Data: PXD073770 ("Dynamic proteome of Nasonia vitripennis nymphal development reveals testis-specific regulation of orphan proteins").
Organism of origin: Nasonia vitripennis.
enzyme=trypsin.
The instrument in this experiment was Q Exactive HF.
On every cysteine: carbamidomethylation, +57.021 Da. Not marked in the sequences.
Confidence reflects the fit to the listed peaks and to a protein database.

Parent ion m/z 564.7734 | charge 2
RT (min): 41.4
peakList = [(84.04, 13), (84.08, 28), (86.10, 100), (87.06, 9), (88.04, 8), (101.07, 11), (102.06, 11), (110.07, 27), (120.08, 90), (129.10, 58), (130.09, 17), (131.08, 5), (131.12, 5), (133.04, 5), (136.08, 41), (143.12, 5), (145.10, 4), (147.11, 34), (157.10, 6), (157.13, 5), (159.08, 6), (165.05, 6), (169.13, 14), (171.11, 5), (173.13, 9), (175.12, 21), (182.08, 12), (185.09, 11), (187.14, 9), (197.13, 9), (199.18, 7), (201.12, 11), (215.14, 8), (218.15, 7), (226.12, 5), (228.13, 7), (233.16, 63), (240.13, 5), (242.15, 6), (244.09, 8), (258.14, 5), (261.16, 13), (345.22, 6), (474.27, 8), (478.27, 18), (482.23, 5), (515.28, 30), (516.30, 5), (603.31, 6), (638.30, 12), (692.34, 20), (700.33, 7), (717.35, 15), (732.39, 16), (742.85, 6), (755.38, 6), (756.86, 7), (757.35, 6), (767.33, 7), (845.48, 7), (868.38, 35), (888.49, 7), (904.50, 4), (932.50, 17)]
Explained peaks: [(147.11, "y1 +K"), (218.15, "y2 +A"), (478.27, "y4 +PY"), (638.30, "y5 +C"), (868.38, "y7 +TE"), (261.16, "b2 +FL"), (129.10, "y1-H2O"), (130.09, "y1-NH3"), (201.12, "y2-NH3"), (482.23, "y8-H2O++"), (233.16, "a2"), (187.14, "internal LT-CO"), (197.13, "internal LT-H2O"), (215.14, "internal LT"), (84.04, "E-H2O immonium"), (84.08, "K-NH3 immonium"), (86.10, "L/I immonium"), (102.06, "E immonium"), (120.08, "F immonium"), (133.04, "C(cam) immonium"), (136.08, "Y immonium")]
Ranking:
1. FLTECPYAK [very strong]
Modifications: only the fixed ones
Calculated monoisotopic mass: 1127.5321 Da
Bonds covered: 5 of 8
Source protein: Carboxylic ester hydrolase (A0A7M7TEJ3)
Residues: 319-327
Species: Nasonia vitripennis
Observed mass: 1127.532 Da
Order taken from the database: F1-L2, T3-E4, P6-Y7